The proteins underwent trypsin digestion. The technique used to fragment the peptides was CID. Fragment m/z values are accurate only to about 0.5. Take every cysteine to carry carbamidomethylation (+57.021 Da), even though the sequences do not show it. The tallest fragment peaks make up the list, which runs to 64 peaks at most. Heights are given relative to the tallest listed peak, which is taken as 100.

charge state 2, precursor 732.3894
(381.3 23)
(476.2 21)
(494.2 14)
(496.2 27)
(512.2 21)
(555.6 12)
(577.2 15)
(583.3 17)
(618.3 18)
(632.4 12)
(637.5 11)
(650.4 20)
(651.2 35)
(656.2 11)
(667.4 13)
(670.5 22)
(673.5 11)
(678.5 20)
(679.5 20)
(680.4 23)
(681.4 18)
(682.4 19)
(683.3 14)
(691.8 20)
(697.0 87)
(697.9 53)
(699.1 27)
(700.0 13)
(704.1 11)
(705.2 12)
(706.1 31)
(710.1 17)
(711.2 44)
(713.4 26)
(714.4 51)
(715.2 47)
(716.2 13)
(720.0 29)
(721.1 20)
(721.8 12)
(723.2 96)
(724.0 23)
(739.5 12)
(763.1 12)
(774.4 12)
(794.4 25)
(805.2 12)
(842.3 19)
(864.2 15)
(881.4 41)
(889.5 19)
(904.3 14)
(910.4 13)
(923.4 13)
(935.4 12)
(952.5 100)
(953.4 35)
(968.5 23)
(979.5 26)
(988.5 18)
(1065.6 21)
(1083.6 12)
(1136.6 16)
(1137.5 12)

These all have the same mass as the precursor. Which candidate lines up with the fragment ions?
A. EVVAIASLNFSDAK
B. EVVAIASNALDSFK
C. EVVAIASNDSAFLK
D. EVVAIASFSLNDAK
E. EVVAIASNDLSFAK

It is B, EVVAIASNALDSFK.

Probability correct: 0.99
Fragment annotation: 952.5 (y9); 723.2 (precursor-H2O 2+); 881.4 (y8); 953.4 (y9 isotope); 496.2 (y4); 794.4 (y7); 680.4 (y6); 381.3 (y3 or b4-H2O); 968.5 (b10); 670.5 (b7); 512.2 (b5); 1065.6 (y10); 583.3 (b6); 1136.6 (y11); 494.2 (b5-H2O); 1083.6 (b11); 1137.5 (y11 isotope)